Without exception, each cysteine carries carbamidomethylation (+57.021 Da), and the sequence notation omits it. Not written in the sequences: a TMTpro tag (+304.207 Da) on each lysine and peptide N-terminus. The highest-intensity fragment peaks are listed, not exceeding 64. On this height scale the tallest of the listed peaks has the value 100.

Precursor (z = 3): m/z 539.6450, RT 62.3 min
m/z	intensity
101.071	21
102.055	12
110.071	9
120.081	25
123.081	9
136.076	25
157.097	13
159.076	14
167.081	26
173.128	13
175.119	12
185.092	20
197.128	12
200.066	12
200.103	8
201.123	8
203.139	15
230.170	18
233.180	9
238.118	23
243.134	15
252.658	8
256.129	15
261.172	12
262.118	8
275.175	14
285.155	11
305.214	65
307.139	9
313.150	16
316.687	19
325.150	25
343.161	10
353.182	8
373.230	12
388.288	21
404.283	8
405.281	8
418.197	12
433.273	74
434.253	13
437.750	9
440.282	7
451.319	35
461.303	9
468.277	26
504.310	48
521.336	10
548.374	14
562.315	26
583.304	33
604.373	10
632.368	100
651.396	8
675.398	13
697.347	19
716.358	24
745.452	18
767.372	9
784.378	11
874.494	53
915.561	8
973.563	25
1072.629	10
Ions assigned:
632.368  b3
433.273  b1
305.214  tag ion
874.494  b5
504.310  b2
973.563  b6
238.118  internal-PSA-H2O
101.071  Imm-Q
745.452  b4
203.139  y2
256.129  internal-PSA
102.055  Imm-E
343.161  internal-PSAS
1072.629  b7
604.373  a3
405.281  a1
First choice: QAQIEVVPSASAL
Assignment confidence: 99%
Alternatives: n/a
PTMs: only the fixed ones
Calculated mass: 1615.9106 Da
Matched intensity: 42%
Bond coverage: 8 of 12
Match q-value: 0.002
Precursor neutral mass: 1615.913 Da
Cleavage: one end was not made by the enzyme

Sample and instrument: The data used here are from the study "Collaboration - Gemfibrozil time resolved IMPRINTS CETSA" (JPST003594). Sampled organism(s): Homo sapiens. Conditions of this sample: strain: PC3; fraction: 5. Enzymatic digestion was performed using trypsin. These are HCD spectra acquired on Q Exactive.